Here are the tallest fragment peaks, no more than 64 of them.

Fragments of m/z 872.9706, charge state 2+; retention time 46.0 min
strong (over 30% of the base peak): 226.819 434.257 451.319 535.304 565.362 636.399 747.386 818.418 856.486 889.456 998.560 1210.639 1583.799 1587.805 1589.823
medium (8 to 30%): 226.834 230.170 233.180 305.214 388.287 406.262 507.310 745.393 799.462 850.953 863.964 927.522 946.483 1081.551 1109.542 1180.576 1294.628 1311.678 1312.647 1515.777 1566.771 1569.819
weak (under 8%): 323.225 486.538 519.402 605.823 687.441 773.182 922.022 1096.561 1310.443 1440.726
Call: [TMTpro]-ETPDAAGYANK[TMTpro]
Confidence in the match: 0.99
Formula: C64[13C]14H123N15[15N]4O25
Theoretical neutral mass: 1743.9289 Da
Error: -1.3 ppm
Intensity explained: 66%
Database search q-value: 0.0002
Source protein: 2-oxoglutarate/malate translocator (Bd1887, Q6MLW6)
Residues: 255-265
Neutral mass: 1743.927 Da
Annotation:
434.257  b1
535.304  b2
747.386  b4
565.362  y2
1210.639  y9
998.560  y7
856.486  y5
636.399  y3
451.319  y1
818.418  b5
889.456  b6
1311.678  y10
946.483  b7
305.214  cleaved tag
927.522  y6
1180.576  b9
799.462  y4
863.964  precursor-H2O++
1109.542  b8
1294.628  b10
406.262  a1
507.310  a2
1081.551  a8
1096.561  y8-NH3
605.823  y9++

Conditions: In terms of species, the sample is from Bdellovibrio bacteriovorus HD100. The sample: strain: HD100 and K-12 MG1655; material: cell pellet; genotype: wild type; medium: Ca/HEPES buffer. The enzyme used for digestion was trypsin. These spectra were measured on Orbitrap Fusion Lumos.